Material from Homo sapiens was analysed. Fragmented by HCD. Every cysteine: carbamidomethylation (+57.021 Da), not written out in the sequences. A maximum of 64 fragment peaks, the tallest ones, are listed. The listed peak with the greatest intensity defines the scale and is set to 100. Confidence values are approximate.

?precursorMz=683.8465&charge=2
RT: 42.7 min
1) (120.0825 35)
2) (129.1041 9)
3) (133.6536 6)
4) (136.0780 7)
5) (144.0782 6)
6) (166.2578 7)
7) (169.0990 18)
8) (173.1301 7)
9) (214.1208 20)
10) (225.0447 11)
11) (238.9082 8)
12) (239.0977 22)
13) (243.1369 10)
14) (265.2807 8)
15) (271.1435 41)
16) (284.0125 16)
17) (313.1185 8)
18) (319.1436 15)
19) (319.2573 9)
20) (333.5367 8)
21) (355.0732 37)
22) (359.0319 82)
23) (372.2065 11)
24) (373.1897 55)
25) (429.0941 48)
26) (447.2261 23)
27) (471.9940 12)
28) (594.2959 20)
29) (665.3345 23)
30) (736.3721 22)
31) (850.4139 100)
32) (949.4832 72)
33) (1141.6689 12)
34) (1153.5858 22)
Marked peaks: 447.23 y4, 594.30 y5, 665.33 y6, 736.37 y7, 850.41 y8, 949.48 y9, 1153.59 y11, 214.12 b2, 271.14 b3, 129.10 y1-H2O, 319.14 internal NGF, 120.08 immonium F
Candidate: VNGFVNAAFGQDK 99%
Modified residues: none; Molecular formula: C61H91N17O19; Calculated monoisotopic mass: 1365.6677 Da; Mass error: +7.8 ppm; Protein: 26S proteasome non-ATPase regulatory subunit 2 (PSMD2, Q13200); Species: Homo sapiens; Stretches of unproven order: V1-N2, G10-K13